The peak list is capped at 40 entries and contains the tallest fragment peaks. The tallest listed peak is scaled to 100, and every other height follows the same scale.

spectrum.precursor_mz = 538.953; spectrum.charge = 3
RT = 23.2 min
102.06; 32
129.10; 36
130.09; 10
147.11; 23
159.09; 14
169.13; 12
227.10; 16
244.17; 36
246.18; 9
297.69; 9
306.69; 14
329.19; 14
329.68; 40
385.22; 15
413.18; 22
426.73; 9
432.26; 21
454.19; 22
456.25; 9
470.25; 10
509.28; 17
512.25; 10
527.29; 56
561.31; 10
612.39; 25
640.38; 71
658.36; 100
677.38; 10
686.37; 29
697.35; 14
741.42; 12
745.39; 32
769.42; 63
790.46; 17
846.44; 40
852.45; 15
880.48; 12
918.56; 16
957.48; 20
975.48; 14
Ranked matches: {"ATRPTLETSPEWVK": "confident"}
PTMs: none
Chemical formula: C72H115N19O23
Monoisotopic mass: 1613.8413 Da
Bonds covered: 9 of 13
Source protein: ATPase associated with various cellular activities AAA_3 (Amuc_2119, B2UPQ0)
Peak labels: [(102.06, "imm(E)"), (129.10, "y_1-H2O"), (130.09, "y_1-NH3"), (147.11, "y_1"), (159.09, "imm(W)"), (227.10, "int PE"), (246.18, "y_2"), (329.19, "b_3"), (329.68, "y_5++"), (385.22, "b_7++"), (413.18, "int PEW"), (426.73, "b_8-H2O++"), (432.26, "y_3"), (470.25, "b_9-H2O++"), (509.28, "b_5-H2O"), (512.25, "int PEWV"), (527.29, "b_5"), (612.39, "a_6"), (640.38, "b_6"), (658.36, "y_5"), (741.42, "a_7"), (745.39, "y_6"), (769.42, "b_7"), (846.44, "y_7"), (852.45, "b_8-H2O"), (975.48, "y_8")]
Likely interfering peptide: RYPFLLKPGPSDPK (3+, m/z 538.97): y_2 244.17, b_5 677.38, y_7 697.35, b_6 790.46, b_7 918.56

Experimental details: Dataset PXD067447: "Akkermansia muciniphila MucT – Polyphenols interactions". Source organism: Akkermansia muciniphila ATCC BAA-835. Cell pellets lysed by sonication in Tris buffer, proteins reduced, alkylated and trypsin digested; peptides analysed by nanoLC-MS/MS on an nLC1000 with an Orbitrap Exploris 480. Protein cleavage by trypsin. Fragment spectra were generated by HCD and measured on Orbitrap Exploris 480.